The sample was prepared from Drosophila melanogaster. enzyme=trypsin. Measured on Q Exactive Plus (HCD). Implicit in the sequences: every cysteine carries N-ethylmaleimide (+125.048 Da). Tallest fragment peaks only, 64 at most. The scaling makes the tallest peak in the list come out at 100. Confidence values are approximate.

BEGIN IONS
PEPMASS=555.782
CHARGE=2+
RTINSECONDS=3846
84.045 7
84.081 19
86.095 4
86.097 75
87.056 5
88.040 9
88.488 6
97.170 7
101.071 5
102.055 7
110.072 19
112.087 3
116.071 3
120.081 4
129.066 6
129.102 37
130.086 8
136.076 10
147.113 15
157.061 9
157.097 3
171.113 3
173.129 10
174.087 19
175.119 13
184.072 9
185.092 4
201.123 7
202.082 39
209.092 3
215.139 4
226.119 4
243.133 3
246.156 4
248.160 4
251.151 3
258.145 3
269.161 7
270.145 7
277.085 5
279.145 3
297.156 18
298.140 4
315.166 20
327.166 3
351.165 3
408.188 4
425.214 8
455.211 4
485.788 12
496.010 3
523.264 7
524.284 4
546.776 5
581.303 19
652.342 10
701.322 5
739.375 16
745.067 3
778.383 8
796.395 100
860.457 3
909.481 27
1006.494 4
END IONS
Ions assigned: y1 175.12, y3 425.21, y4 524.28, y5 581.30, y6 652.34, y7 739.38, y8 796.40, y9 909.48, b2 202.08, b3 315.17, y3-NH3 408.19, y8-H2O 778.38, b2-H2O 184.07, b3-H2O 297.16, b3-NH3 298.14, a1 87.06, a2 174.09, parent-H2O++ 546.78, AG-CO internal 101.07, AG internal 129.07, GV-CO internal 129.10, GV internal 157.10, IG internal 171.11, SI-CO internal 173.13, SI internal 201.12, SIG internal 258.15, imm L/I 86.10, imm R-NH3 112.09, imm Y 136.08
Putative peptide: NSIGSAGVSYR (prob. 99%)
Mods: none
Molecular formula: C46H75N15O17
Matched intensity: 70%
Bonds covered: 8 of 10
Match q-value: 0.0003
Order taken from the database: N1-S2, S9-Y10